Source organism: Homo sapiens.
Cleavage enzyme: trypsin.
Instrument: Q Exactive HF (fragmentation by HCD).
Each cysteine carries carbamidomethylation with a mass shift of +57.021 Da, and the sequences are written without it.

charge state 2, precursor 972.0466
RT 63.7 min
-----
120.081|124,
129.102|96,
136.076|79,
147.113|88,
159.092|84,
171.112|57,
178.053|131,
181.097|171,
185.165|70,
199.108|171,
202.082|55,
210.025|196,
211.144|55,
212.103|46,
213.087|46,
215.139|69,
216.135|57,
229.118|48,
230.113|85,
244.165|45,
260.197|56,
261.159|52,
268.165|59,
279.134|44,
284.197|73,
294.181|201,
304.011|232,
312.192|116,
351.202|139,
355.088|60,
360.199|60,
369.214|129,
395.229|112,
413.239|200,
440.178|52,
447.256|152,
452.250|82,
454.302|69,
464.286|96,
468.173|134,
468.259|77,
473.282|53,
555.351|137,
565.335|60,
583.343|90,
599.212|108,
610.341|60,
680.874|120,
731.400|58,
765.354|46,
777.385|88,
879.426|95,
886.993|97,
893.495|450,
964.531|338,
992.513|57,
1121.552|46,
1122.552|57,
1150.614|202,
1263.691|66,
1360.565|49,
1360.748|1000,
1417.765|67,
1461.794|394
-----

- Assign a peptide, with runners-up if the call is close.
  * GLPTITPLWAPSVHIGQR [confident, 99%]

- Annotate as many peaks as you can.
  imm. W = 159.09, b2 = 171.11, int. PT-H2O = 181.10, int. PT = 199.11, int. LP = 211.14, int. TI = 215.14, b3 = 268.17, int. LPT-H2O = 294.18, int. LPT = 312.19, b4-H2O = 351.20, y3 = 360.20, b4 = 369.21, int. PTIT = 413.24, b5-H2O = 464.29, int. PLWA = 468.26, y4 = 473.28, a6 = 555.35, b6-H2O = 565.34, b6 = 583.34, y5 = 610.34, y12 2+ = 680.87, y13 2+ = 731.40, y16 2+ = 886.99, y8 = 893.50, y9 = 964.53, y10 = 1150.61, y11 = 1263.69, y12 = 1360.75, y13 = 1461.79